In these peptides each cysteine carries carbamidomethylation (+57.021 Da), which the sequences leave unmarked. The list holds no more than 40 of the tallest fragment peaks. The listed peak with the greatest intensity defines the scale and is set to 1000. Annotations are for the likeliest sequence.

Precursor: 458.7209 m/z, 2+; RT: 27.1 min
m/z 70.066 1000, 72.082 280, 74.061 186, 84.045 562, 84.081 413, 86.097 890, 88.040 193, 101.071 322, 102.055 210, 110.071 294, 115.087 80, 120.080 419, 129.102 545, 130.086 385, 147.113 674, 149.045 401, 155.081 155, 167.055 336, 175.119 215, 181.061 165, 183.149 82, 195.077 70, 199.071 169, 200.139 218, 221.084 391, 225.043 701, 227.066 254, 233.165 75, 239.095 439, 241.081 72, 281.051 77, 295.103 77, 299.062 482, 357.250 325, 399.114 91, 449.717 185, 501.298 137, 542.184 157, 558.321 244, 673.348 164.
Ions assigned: 147.113 (y1) | 357.250 (y3) | 501.298 (y5) | 558.321 (y6) | 673.348 (y7) | 129.102 (y1-H2O) | 130.086 (y1-NH3) | 227.066 (b2-NH3) | 399.114 (b4-NH3) | 542.184 (b6-H2O) | 101.071 (a1) | 449.717 (prec-H2O 2+) | 70.066 (immonium P) | 84.045 (immonium Q-NH3) | 84.081 (immonium K-NH3) | 86.097 (immonium L/I) | 88.040 (immonium D)
Possible sequences: {"QDDGGSPIK": 0.99}
Molecular formula: C37H61N11O16
Precursor mass error: -2.8 ppm
Explained intensity: 54%
Bonds covered: 5 of 8
Protein: Neural cell adhesion molecule 1a isoform X1 (ncam1a, A0AB32TEP5)
Residues: 630-638
Organism: Danio rerio

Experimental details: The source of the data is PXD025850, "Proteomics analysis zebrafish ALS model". Sample: Danio rerio. Sample conditions: material: whole larvae; time: 6 days post fertilization. Digestion enzyme: trypsin. The peptides were measured on Q Exactive.